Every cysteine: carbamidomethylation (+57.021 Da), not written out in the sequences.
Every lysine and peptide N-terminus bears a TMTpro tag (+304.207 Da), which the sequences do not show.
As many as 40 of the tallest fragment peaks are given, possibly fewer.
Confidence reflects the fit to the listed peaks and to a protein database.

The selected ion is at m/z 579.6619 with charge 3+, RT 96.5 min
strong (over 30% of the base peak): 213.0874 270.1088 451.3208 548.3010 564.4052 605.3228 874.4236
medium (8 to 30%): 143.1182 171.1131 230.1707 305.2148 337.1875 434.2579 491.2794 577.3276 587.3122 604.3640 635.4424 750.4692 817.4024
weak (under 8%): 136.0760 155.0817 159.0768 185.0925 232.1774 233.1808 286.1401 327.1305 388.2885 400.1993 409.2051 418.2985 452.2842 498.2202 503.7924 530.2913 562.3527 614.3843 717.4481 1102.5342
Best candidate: EGGGPDGLDALK, probability 99%
Molecular formula: C63[13C]14H127N15[15N]4O25
Calculated monoisotopic mass: 1735.9602 Da
Error: +2.1 ppm
Share of listed intensity explained: 83%
Bonds covered: 10 of 11
Protein: PiggyBac transposable element derived 5 (Pgbd5, D3ZSZ4)
Protein positions: 304-315
Species: Rattus norvegicus
Marked peaks: 451.32 y1 | 564.41 y2 | 635.44 y3 | 750.47 y4 | 434.26 b1 | 491.28 b2 | 548.30 b3 | 605.32 b4 | 817.40 b6 | 874.42 b7 | 1102.53 b9 | 530.29 b3-H2O | 587.31 b4-H2O | 577.33 a4 | 143.12 int GL-CO | 155.08 int GP | 171.11 int GL | 185.09 int PD-CO | 213.09 int PD | 270.11 int GPD | 286.14 int DGL | 327.13 int GGPD | 498.22 int PDGLD | 305.21 intact tag

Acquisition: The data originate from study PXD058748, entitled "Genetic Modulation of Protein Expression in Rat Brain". Source species: Rattus norvegicus. The sample: material: whole brain. The protein sample was treated with trypsin for digestion. Peptides were fragmented with HCD and the spectra were recorded on Orbitrap Fusion.